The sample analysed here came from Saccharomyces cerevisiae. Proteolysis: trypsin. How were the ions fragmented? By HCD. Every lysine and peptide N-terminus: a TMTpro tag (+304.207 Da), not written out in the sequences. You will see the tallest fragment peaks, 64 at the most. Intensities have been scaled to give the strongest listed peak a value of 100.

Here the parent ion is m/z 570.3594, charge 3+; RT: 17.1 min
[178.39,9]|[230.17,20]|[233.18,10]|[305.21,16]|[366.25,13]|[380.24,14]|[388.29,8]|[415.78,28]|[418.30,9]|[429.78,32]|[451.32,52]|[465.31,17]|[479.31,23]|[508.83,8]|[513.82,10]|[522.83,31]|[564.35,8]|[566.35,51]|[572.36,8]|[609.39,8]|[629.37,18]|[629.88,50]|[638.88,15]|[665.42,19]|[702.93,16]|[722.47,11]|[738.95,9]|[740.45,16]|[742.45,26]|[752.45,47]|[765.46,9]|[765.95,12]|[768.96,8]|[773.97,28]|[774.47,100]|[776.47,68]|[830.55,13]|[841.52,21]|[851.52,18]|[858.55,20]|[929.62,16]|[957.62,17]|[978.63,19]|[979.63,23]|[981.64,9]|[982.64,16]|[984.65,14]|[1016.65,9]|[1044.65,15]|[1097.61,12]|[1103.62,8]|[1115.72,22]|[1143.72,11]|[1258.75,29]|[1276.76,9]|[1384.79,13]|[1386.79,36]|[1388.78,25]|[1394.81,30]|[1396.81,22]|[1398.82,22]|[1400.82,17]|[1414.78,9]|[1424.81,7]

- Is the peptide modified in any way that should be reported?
  No, none.

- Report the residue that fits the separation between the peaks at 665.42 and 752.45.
  The match is serine (S): gap 87.03, residue mass 87.03.

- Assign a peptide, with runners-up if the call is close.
  RQGLVVSVDK (prob. 99%)

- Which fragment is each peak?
  whole tag at 305.21; b4^2 at 380.24; b5^2 at 429.78; y1 at 451.32; b6^2 at 479.31; b7-18^2 at 513.82; b7^2 at 522.83; precursor-18^3 at 564.35; y2 at 566.35; b8^2 at 572.36; b3-17 at 629.37; b9^2 at 629.88; y3 at 665.42; b4-17 at 742.45; y4 at 752.45; a5 at 830.55; b5-17 at 841.52; y5 at 851.52; b5 at 858.55; a6 at 929.62; b6 at 957.62; a7 at 1016.65; b7 at 1044.65; a8 at 1115.72; b8 at 1143.72; b9 at 1258.75

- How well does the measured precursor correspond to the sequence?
  The m/z calculates to 570.3570, so the error is +4.2 ppm.

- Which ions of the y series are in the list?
  y1, y2, y3, y4 and y5.